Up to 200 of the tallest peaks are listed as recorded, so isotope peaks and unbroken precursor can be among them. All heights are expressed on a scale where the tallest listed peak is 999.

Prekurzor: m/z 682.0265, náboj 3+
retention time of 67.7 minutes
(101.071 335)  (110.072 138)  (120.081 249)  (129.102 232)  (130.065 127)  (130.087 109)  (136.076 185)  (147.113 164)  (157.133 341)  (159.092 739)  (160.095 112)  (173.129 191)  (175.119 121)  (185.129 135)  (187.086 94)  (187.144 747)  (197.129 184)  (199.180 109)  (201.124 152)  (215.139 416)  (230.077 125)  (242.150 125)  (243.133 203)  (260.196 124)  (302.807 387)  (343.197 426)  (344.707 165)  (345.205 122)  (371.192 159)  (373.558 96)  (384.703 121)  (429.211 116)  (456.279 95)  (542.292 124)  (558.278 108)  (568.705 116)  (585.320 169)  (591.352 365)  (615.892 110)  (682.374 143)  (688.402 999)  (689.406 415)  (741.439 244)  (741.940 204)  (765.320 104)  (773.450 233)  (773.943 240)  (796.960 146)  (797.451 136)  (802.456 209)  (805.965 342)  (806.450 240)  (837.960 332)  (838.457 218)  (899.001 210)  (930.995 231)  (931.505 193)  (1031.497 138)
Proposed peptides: {"TLQIEISDINDNPPSFLK": "very high"}
PTMs: none
Chemical formula: C91H146N22O31
Monoisotopic mass: 2043.0524 Da
Organism: Rattus norvegicus
Order not shown by the fragments: T1-L2, I6-I9, N10-D11, P14-F16
Fragment assignments:
147.113,y1
260.196,y2
591.352,y5
688.402,y6
344.707,y6^2+
802.456,y7
1031.497,y9
215.139,b2
343.197,b3
456.279,b4
585.320,b5
129.102,y1-H2O
130.087,y1-NH3
197.129,b2-H2O
187.144,a2
371.192,int QIE
429.211,int PPSF
101.071,immonium Q
120.081,immonium F
345.205,y6^2+ isotope
689.406,y6 isotope

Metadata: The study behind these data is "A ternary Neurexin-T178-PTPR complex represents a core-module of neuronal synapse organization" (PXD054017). Species in the dataset: Mus musculus and Rattus norvegicus. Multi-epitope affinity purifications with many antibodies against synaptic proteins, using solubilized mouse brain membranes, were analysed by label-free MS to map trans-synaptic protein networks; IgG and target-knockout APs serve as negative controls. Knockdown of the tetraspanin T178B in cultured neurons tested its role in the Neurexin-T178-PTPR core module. Sample details: genotype: T178B knockdown (shRNA); treatment: affinity purification with anti-PTPRS; method: Q Exactive HF-X, HCD top25. Proteins were digested with trypsin.